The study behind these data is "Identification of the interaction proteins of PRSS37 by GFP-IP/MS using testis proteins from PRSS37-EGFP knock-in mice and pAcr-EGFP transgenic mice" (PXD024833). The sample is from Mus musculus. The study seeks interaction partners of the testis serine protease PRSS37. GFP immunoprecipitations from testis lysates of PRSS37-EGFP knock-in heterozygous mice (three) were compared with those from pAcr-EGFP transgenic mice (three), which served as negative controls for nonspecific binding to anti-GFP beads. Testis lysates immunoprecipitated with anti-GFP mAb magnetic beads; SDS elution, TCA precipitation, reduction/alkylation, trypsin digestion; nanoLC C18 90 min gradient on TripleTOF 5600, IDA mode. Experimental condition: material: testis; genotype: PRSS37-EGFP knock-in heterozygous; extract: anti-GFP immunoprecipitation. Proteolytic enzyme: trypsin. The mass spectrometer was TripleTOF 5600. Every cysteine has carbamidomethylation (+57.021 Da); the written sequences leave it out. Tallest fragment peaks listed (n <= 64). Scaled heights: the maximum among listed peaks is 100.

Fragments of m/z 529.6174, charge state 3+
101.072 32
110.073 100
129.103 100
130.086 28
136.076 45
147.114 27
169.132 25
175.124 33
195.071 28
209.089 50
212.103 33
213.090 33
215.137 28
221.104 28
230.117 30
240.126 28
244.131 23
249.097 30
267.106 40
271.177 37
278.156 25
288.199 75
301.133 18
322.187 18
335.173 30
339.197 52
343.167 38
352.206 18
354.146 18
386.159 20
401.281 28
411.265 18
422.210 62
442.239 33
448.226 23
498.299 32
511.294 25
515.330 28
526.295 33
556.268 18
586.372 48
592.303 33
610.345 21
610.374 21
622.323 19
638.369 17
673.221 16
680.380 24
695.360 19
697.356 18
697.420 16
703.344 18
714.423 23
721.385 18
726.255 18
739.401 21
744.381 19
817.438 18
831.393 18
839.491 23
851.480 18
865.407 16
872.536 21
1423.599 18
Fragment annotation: 147.114 (y1 +K) | 278.156 (y2 +M) | 335.173 (y3 +G) | 422.210 (y4 +S) | 592.303 (y6 +GL) | 744.381 (y14(2+)) | 442.239 (b4) | 638.369 (b6 +PV) | 739.401 (b7 +T) | 129.103 (y1-H2O) | 130.086 (y1-NH3) | 703.344 (y7-NH3) | 831.393 (y8-NH3) | 721.385 (b7-H2O) | 101.072 (imm(Q))
Plausible peptides:
  VADRPVTQQGLSGMK (prob. 0.99)
PTMs: none
Molecular formula: C66H115N21O22S
Theoretical neutral mass: 1585.8246 Da
Precursor mass error: +3.6 ppm
Explained intensity: 25%
Bond coverage: 9 of 14
Taxon: Mus musculus